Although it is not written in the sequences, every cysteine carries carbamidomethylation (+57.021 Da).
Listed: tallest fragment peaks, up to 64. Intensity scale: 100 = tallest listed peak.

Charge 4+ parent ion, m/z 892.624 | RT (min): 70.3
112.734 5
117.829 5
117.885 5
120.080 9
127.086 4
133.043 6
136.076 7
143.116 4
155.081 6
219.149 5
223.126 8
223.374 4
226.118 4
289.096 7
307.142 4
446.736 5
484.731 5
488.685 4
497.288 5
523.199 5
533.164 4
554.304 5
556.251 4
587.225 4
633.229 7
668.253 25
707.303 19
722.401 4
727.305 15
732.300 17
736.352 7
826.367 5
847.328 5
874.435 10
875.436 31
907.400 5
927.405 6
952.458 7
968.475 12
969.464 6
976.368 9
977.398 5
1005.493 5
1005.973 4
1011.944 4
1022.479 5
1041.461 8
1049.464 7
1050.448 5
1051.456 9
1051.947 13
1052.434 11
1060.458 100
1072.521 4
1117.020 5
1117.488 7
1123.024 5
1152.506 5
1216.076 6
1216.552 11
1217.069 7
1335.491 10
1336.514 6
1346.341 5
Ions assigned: no ion series assigned
Match: unidentified
Neutral mass: 3566.467 Da

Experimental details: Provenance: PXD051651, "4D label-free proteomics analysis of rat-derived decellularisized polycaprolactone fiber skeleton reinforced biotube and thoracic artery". The sample was prepared from Rattus norvegicus. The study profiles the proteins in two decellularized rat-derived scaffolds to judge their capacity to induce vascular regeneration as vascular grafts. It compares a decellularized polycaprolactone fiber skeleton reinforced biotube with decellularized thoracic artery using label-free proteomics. Sample details: material: decellularized polycaprolactone fiber reinforced biotube. Protease: trypsin. Acquisition details: instrument Orbitrap Fusion, fragmentation HCD.